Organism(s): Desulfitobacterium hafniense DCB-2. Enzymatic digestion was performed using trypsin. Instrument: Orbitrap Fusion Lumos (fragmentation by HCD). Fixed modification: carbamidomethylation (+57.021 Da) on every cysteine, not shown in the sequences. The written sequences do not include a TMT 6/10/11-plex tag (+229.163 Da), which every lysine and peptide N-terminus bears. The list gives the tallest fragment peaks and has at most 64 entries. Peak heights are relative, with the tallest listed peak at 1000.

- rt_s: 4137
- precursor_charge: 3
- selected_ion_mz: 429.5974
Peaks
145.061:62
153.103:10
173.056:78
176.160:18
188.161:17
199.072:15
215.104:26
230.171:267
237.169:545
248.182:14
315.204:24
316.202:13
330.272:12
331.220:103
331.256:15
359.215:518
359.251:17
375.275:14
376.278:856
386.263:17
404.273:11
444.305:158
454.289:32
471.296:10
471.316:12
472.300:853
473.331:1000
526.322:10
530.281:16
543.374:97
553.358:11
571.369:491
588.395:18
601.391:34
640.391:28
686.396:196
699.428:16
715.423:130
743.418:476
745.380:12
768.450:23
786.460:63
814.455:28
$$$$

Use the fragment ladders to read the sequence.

The 3+ precursor at m/z 429.5974 corresponds to a neutral mass of 1285.770 Da.

Reading from the C-terminal end, the y series starts at water plus a proton (19.018):
y1 376.278: +357.260 = K(+229.16)
y2 473.331: +97.053 = P
y? 601.391: +128.060 = a gap, perhaps Q, or A + G
The gap from the last y ion to the whole peptide (MH+) is 685.39, which corresponds to a gap, left open

b ladder (N-terminus first), start = proton (1.007):
b1 359.215: +358.208 = E with the terminal +229.16
b2 472.300: +113.085 = L/I
b3 571.369: +99.069 = V
b4 686.396: +115.027 = D
b5 743.418: +57.022 = G
b6 814.455: +71.037 = A
The gap from the last b ion to the whole peptide (MH+, less water) is 454.31, which corresponds to a gap, perhaps K(+229.16) + P

With a calculated mass of 1285.765 Da, ELVDGAPK is the matched peptide. Telling L from I takes more than these masses.

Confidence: very strong
Ions assigned:
y1 376.278
y2 473.331
y2^2 237.169
y4 601.391
b1 359.215
b2 472.300
b3 571.369
b4 686.396
b5 743.418
b6 814.455
y1-NH3 359.251
b2-H2O 454.289
b3-H2O 553.358
a1 331.220
a2 444.305
a3 543.374
a5 715.423
a6 786.460
DG-CO internal 145.061
DG internal 173.056
VD internal 215.104
whole tag 230.171